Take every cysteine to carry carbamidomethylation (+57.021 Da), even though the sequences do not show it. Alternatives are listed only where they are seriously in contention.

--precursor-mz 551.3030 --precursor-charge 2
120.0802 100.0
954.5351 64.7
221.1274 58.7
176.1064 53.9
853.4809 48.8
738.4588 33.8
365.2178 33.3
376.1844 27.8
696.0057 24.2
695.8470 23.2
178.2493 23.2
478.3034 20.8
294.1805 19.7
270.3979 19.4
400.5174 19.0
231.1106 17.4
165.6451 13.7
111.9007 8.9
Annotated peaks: 294.1805 (y2), 365.2178 (y3), 478.3034 (y4), 738.4588 (y6), 853.4809 (y7), 954.5351 (y8), 231.1106 (b2-H2O), 221.1274 (a2), 376.1844 (internal DLF), 120.0802 (Imm-F)
Top hit: FTDLFIAFK
Est. probability: 99%
Lower-ranked matches: n/a
Molecular formula: C56H80N10O13 | Calculated mass: 1100.5906 Da | Precursor mass error: +0.7 ppm | Matched intensity: 70% | Backbone bonds with an ion: 6 of 8 | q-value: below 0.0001

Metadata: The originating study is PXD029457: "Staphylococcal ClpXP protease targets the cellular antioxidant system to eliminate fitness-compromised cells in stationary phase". Sample source (organism): Staphylococcus aureus. The study asks how Staphylococcus aureus maintains population fitness in stationary phase after growth with excess glucose, proposing that acetate-induced protein damage triggers ClpXP-dependent cell death by degrading antioxidant capacity. Proteomes of a clpP mutant and wild type were compared in stationary phase, with three biological replicates per group. The digest was prepared with trypsin. MS/MS acquired on Orbitrap Fusion Lumos.